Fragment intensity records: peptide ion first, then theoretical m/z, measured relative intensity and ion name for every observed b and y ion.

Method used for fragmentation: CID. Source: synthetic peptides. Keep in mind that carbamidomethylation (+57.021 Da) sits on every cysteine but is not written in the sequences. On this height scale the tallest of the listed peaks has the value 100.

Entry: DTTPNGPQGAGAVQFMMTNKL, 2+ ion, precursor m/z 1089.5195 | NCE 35
374.240 1 y3
475.287 8 y4
529.225 2 b5
586.247 3 b6
606.328 11 y5
655.833 2 y12²⁺
683.299 6 b7
737.368 11 y6
748.373 1 y14²⁺
796.900 2 y15²⁺
811.358 4 b8
825.411 10 y16²⁺
868.380 3 b9
882.432 2 y17²⁺
884.437 15 y7
930.958 100 y18²⁺
939.417 8 b10
981.482 30 y19²⁺
996.438 5 b11
1012.495 21 y8
1023.972 30 b20²⁺
1032.006 25 y20²⁺
1067.475 7 b12
1111.564 8 y9
1166.544 9 b13
1182.601 5 y10
1239.622 23 y11
1294.602 6 b14
1310.660 5 y12
1367.681 13 y13
1441.671 5 b15
1572.711 6 b16
1592.792 6 y15
1649.814 6 y16
1703.752 5 b17
1804.799 2 b18
1860.910 1 y18
1918.842 1 b19

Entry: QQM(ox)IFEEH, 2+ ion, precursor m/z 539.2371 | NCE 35
156.077 2 y1
257.124 2 b2
285.119 10 y2
404.160 1 b3
411.179 10 y6²⁺
414.162 29 y3
475.208 4 y7²⁺
517.244 2 b4
561.230 100 y4
664.312 2 b5
674.314 23 y5
793.355 3 b6
821.350 12 y6
922.398 3 b7

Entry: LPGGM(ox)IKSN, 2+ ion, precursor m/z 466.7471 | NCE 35
211.144 5 b2
220.093 3 y2
268.166 2 b3
304.657 1 y5²⁺
348.188 2 y3
361.679 3 y7²⁺
400.720 3 b8²⁺
410.205 100 y8²⁺
585.307 3 b6
608.307 2 y5
665.329 2 y6
713.401 6 b7
722.350 16 y7
800.433 1 b8
819.403 4 y8

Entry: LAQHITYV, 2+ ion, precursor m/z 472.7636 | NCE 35
185.128 7 b2
281.150 78 y2
282.169 10 b5²⁺
313.187 4 b3
332.692 3 b6²⁺
380.703 1 y6²⁺
382.197 16 y3
414.224 75 b7²⁺
416.222 4 y7²⁺
450.246 43 b4
495.281 3 y4
563.330 26 b5
632.340 4 y5
664.378 100 b6
760.399 17 y6
827.441 94 b7
831.436 4 y7

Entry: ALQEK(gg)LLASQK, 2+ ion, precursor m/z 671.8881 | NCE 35
275.171 9 y2
313.187 6 b3
342.687 1 b5²⁺
362.203 78 y3
433.241 100 y4
442.230 7 b4
455.771 1 b7²⁺
515.798 3 y8²⁺
546.325 43 y5
579.828 35 y9²⁺
598.835 6 b10²⁺
636.370 9 y10²⁺
659.409 34 y6
684.367 18 b5
797.452 21 b6
901.547 21 y7
910.536 73 b7
981.573 96 b8
1030.589 19 y8
1068.605 17 b9
1158.648 5 y9
1196.663 17 b10

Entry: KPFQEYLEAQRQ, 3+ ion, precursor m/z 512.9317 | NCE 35
147.076 2 y1
216.122 3 y3²⁺
226.155 4 b2
251.640 13 y4²⁺
303.178 31 y2
316.162 13 y5²⁺
373.223 24 b3
397.198 23 b6²⁺
431.236 71 y3
453.740 46 b7²⁺
454.235 22 y7²⁺
501.282 29 b4
502.273 100 y4
518.261 6 b8²⁺
553.779 52 b9²⁺
582.786 2 y9²⁺
617.809 23 b10²⁺
630.325 10 b5
631.316 98 y5
656.320 20 y10²⁺
695.859 78 b11²⁺
704.846 8 y11²⁺
744.400 12 y6
793.388 36 b6
906.472 26 b7
907.463 33 y7
1035.515 8 b8
1036.506 4 y8
1106.552 2 b9

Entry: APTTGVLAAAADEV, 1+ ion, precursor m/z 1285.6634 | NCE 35
504.230 1 y5
527.282 7 b6
575.267 4 y6
640.366 26 b7
711.404 24 b8
759.388 9 y8
782.441 64 b9
853.478 66 b10
858.457 2 y9
915.478 5 y10
924.515 50 b11
1016.526 4 y11
1039.542 74 b12
1117.573 5 y12
1168.584 100 b13
1214.626 14 y13